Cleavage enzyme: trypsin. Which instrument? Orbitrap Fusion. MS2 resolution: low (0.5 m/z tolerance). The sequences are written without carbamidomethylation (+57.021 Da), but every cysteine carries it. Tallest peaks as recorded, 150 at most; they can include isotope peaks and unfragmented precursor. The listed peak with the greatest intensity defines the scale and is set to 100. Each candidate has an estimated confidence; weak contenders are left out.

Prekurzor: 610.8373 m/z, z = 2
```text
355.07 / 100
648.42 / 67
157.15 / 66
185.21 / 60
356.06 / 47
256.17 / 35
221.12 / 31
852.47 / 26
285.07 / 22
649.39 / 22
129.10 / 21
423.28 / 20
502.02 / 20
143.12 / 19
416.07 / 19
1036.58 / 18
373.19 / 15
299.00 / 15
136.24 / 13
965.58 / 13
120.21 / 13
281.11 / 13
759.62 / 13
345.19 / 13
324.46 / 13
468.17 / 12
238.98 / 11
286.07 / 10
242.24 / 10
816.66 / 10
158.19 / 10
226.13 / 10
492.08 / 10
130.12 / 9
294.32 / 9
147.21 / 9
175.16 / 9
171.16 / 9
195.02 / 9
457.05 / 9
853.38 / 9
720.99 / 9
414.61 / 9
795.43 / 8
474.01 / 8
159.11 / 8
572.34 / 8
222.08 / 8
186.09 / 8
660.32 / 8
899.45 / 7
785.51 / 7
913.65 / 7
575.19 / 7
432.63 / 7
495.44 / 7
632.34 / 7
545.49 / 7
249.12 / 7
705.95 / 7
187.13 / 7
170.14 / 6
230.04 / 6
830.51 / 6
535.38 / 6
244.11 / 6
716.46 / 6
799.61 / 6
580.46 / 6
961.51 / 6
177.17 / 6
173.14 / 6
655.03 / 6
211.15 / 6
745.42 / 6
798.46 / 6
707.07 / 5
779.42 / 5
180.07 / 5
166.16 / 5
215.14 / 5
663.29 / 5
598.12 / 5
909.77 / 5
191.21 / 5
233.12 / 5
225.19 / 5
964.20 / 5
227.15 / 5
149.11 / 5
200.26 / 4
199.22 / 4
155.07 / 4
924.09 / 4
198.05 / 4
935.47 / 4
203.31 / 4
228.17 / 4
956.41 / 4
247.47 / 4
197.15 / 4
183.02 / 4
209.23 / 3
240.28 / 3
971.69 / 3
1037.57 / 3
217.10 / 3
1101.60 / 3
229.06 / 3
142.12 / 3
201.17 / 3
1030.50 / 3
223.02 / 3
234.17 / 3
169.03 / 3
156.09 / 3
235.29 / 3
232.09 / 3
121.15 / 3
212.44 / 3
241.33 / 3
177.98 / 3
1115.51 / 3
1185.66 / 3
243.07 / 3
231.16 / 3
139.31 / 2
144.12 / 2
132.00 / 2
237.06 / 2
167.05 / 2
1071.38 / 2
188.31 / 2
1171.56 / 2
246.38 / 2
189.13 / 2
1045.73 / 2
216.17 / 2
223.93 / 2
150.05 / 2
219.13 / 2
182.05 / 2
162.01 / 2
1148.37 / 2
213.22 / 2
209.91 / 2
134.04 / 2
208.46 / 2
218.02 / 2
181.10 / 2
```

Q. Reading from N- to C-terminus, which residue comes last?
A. Lysine [K].

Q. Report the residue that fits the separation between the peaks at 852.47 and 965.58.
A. The gap equals 113.11 and corresponds to leucine or isoleucine (L/I), which has a residue mass of 113.08.

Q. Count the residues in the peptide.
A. It has 12 residues.

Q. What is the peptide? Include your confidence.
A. AIALGFPGAFEK
Confidence: 0.99
Other possibilities: none in contention

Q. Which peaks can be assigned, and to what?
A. imm F 120.21, y1-H2O+ 129.10, y1+ 147.21, a2+ 157.15, b2+ 185.21, b3+ 256.17, y3+ 423.28, y6+ 648.42, y6+ isotope 649.39, y7+ 795.43, b9+ 798.46, y8+ 852.47, y8+ isotope 853.38, y9+ 965.58, y10+ 1036.58, y10+ isotope 1037.57

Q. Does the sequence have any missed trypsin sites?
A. None were missed.

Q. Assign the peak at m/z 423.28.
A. m/z: 423.28 | Ion: y3+ | Description: the last 3 residues (FEK), charge 1+